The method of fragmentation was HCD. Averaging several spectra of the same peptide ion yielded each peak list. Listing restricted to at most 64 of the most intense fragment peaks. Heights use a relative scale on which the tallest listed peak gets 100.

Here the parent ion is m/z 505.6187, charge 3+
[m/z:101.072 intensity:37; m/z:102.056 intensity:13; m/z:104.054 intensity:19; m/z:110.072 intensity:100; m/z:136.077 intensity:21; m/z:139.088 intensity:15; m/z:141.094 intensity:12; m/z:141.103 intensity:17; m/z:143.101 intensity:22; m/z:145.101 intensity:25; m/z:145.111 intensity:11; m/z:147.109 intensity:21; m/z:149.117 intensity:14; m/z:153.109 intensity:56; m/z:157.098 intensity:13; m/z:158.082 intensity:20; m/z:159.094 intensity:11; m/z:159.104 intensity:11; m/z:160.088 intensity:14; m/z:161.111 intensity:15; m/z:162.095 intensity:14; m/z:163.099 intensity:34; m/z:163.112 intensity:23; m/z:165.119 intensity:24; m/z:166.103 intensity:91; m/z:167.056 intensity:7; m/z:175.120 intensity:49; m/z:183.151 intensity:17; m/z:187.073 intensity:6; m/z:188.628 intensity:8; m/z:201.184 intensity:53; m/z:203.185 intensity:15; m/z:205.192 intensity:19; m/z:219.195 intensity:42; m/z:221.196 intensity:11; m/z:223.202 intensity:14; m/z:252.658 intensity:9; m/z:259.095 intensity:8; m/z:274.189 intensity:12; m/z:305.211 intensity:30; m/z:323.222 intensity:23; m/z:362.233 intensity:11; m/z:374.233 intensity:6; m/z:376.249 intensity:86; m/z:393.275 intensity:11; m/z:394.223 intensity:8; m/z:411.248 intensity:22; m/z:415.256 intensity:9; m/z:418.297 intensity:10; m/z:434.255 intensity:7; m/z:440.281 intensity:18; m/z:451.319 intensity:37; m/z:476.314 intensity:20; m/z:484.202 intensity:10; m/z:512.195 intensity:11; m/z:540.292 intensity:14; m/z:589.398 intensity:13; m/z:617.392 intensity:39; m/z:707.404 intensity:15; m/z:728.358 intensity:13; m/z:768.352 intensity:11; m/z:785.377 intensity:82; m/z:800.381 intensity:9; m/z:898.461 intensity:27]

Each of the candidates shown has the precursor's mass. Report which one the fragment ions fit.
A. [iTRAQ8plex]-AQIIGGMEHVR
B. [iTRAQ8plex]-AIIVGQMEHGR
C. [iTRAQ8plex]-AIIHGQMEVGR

Select A ([iTRAQ8plex]-AQIIGGMEHVR).

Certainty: 0.99
Identified fragments:
- 101.072: imm(Q)
- 102.056: imm(E)
- 104.054: imm(M)
- 110.072: imm(H)
- 175.120: y1
- 274.189: y2
- 305.211: tag ion
- 376.249: b1
- 394.223: y3-NH3
- 411.248: y3
- 476.314: a2
- 540.292: y4
- 589.398: a3
- 617.392: b3
- 728.358: y6
- 768.352: y7-NH3
- 785.377: y7
- 898.461: y8